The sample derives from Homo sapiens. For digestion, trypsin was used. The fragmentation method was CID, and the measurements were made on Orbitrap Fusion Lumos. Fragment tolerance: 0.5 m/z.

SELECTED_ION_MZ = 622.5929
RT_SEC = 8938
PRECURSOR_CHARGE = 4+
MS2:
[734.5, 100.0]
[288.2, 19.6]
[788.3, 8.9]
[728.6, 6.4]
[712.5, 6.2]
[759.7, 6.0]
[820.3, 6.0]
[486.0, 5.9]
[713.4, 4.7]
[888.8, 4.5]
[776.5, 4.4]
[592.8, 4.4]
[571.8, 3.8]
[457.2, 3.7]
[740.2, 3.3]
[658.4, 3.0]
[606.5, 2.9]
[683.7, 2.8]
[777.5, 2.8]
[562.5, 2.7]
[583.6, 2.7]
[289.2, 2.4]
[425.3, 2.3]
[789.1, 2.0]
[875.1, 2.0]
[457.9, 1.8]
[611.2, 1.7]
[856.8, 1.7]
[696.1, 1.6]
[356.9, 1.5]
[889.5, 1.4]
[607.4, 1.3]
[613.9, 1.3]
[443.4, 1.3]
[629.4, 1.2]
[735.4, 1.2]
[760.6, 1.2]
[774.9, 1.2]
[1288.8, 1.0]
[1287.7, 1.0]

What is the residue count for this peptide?
The peptide has 21 residues.

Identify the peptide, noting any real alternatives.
{"[TMT6plex]-GGLATFHGPGQLLC[Carbamidomethyl]HPVLDLR": 0.99}

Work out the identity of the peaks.
734.5 b(19)+++ or y(20)+++
288.2 y(2)
788.3 y(14)++
712.5 y(6)
759.7 y(13)++
820.3 b(14)++
486.0 b(8)++
888.8 b(15)++
776.5 b(6)
592.8 b(15)+++
457.2 b(3)
740.2 b(13)++
683.7 b(12)++
777.5 b(6) isotope
425.3 y(7)++
629.4 b(5)

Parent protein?
Octanoyl-[acyl-carrier-protein]:protein N-octanoyltransferase LIPT2, mitochondrial (LIPT2, A6NK58), residues 86 to 106.